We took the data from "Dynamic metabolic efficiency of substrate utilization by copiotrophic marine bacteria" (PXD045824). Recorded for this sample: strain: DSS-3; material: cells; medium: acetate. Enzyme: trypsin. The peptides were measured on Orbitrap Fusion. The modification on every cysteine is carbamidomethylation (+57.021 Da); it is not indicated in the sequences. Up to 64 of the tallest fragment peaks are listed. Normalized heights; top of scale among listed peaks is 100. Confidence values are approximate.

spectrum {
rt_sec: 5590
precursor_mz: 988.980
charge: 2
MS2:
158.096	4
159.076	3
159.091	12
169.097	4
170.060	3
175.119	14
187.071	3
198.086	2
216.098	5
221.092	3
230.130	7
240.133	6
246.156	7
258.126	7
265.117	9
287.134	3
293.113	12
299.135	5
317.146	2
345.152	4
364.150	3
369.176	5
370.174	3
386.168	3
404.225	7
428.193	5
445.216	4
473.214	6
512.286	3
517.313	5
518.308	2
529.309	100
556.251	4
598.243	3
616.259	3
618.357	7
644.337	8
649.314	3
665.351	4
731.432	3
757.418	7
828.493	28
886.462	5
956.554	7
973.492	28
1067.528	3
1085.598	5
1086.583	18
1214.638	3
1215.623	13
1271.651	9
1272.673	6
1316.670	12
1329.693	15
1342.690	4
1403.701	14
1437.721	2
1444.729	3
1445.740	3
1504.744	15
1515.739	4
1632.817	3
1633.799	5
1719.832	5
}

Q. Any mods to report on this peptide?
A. No reportable modification.

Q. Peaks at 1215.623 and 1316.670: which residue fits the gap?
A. A residue mass of 101.048, that of threonine (T), matches the observed gap of 101.047.

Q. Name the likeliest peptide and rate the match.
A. WASGATSTEISELDPSVAR (99%)

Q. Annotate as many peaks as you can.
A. 159.076 [int AS] | 159.091 [imm(W)] | 175.119 [y1] | 198.086 [int ASG-H2O] | 216.098 [int ASG] | 230.130 [a2] | 246.156 [y2] | 258.126 [b2] | 287.134 [int ASGA] | 317.146 [int SGAT] | 345.152 [b3] | 445.216 [a5] | 473.214 [b5] | 512.286 [y5-NH3] | 529.309 [y5] | 556.251 [b6-H2O] | 644.337 [y6] | 757.418 [y7] | 886.462 [y8] | 973.492 [y9] | 1086.583 [y10] | 1215.623 [y11] | 1316.670 [y12] | 1403.701 [y13] | 1504.744 [y14] | 1632.817 [y16] | 1719.832 [y17]

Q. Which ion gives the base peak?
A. Identity of m/z 529.309: y5 - the last 5 residues (PSVAR), charge 1+.

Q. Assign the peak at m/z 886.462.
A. Ion y8 is the peak at m/z 886.462: the last 8 residues (ELDPSVAR), charge 1+.

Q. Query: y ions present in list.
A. y1, y2, y5, y6, y7, y8, y9, y10, y11, y12, y13, y14, y16 and y17.

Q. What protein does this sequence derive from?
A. GTP cyclohydrolase FolE2 (folE2, Q5LTR1, Ruegeria pomeroyi), residues 27 to 45.